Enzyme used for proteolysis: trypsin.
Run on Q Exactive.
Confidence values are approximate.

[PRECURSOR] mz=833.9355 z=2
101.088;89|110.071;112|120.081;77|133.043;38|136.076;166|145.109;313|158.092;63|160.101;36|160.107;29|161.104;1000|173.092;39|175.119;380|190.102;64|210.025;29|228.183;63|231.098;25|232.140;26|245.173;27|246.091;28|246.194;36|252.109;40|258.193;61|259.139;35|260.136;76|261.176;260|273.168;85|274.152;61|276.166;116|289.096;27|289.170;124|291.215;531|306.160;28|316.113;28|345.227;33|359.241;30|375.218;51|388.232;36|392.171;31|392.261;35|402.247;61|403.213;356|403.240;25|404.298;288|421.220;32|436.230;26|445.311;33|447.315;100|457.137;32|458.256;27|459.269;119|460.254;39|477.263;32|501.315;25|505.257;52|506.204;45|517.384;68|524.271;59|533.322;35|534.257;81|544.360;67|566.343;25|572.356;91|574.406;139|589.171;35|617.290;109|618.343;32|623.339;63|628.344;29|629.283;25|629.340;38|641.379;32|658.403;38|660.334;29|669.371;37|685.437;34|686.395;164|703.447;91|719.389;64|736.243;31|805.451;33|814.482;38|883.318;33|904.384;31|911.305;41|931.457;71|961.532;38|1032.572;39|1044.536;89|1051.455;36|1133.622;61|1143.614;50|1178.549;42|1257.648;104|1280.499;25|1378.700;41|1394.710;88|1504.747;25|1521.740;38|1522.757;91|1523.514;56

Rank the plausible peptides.
1. [+144.1021]-QHNVLSYLYETR, 99%

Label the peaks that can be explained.
- H immonium, 110.071
- Y immonium, 136.076
- cleaved tag, 145.109
- y1-17, 158.092
- y1, 175.119
- a1, 245.173
- y2-17, 259.139
- b1, 273.168
- y2, 276.166
- b3, 524.271
- b4, 623.339
- b6-18, 805.451
- y7, 931.457
- y8, 1044.536
- y9, 1143.614
- y10, 1257.648
- y11, 1394.710

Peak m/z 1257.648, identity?
The ion y10 accounts for m/z 1257.648: the last 10 residues (NVLSYLYETR), charge 1+.

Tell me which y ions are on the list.
y1, y2, y7, y8, y9, y10 and y11.